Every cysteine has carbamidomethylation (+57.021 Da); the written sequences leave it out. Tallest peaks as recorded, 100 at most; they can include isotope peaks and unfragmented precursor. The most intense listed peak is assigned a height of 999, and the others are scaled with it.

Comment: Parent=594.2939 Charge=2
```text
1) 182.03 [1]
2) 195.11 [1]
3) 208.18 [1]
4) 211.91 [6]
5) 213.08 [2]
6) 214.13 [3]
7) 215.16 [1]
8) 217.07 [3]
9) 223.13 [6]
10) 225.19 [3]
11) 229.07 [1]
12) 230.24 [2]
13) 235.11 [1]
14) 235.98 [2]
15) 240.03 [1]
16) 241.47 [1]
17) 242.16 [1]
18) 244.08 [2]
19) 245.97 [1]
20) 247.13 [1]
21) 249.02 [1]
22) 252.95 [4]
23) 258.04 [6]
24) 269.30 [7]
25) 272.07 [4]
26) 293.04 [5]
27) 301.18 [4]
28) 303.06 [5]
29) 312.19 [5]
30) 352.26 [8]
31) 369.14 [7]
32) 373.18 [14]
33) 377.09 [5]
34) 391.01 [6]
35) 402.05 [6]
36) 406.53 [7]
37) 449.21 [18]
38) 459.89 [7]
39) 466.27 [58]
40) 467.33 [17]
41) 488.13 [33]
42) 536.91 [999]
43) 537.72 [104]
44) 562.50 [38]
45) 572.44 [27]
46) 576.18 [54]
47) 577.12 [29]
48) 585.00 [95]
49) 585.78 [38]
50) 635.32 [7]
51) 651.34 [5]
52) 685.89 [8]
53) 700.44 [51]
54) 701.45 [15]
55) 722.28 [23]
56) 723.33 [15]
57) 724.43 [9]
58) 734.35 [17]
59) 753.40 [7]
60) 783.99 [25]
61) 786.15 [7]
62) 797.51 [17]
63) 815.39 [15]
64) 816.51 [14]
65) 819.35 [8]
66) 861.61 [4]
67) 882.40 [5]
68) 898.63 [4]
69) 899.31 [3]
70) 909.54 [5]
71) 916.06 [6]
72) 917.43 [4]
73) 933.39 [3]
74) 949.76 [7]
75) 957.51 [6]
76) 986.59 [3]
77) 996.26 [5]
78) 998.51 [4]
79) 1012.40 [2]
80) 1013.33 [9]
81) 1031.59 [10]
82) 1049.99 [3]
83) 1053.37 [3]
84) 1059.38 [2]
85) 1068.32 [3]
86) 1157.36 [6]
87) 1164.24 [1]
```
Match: DTRDYAPPPR (fairly confident)
Modified residues: none; Monoisotopic mass: 1186.5731 Da; Intensity explained: 65%
Marked peaks:
y4 466.27
y4 isotope 467.33
b4 488.13
y9++ 536.91
p-H2O++ 585.00
y6 700.44
y6 isotope 701.45
b6 722.28

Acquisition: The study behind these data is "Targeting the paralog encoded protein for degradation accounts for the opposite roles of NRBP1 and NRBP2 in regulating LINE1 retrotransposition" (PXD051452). The biological material was derived from Homo sapiens. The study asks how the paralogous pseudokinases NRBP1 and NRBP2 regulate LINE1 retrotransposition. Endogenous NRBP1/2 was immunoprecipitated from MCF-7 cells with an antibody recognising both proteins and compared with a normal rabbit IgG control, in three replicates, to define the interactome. Experimental condition: strain: MCF-7; material: cells; extract: immunoprecipitate, in-gel trypsin digest. The protein sample was treated with trypsin for digestion. Fragment masses are of low resolution, good to about 0.5 m/z.